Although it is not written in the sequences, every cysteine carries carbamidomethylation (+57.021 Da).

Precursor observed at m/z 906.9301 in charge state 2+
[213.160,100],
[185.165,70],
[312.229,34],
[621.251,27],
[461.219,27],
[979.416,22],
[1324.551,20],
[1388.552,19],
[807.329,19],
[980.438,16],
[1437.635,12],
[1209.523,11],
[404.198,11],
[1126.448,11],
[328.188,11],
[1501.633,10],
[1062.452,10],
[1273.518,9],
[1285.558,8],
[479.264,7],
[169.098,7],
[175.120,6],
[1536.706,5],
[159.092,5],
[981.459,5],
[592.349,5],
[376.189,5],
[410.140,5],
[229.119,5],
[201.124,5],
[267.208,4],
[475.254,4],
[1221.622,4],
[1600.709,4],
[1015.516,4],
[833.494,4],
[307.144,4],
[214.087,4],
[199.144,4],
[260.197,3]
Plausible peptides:
#1 LVVIDFM(+15.99)ATWCGPCK: secure
Modified residues: oxidation on M7
Elemental formula: C81H125N19O22S3
Precursor error: +2.6 ppm
Bonds covered: 11 of 14
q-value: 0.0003
Protein match: Thioredoxin (778509, A0FDR1)
Position in protein: 22-36
Protein's organism: Bombyx mori
Precursor neutral mass: 1811.846 Da
Peak labels:
159.09 W immonium
185.17 a2
199.14 internal VV
201.12 internal ID-CO
213.16 b2
229.12 internal ID
307.14 y2
312.23 b3
328.19 internal VID
376.19 internal IDF
404.20 y3
410.14 internal DFM(+15.99)
461.22 y4
475.25 internal VIDF
621.25 y5
807.33 y6
979.42 y8
1062.45 y9-CH4SO
1126.45 y9
1209.52 y10-CH4SO
1273.52 y10
1324.55 y11-CH4SO
1388.55 y11
1437.64 y12-CH4SO
1501.63 y12
1536.71 y13-CH4SO
1600.71 y13

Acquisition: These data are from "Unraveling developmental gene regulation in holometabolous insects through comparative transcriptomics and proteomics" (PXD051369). The specimen is from Bombyx mori. Proteolysis: trypsin. The instrument in this experiment was Orbitrap Exploris 480; ions were fragmented by HCD.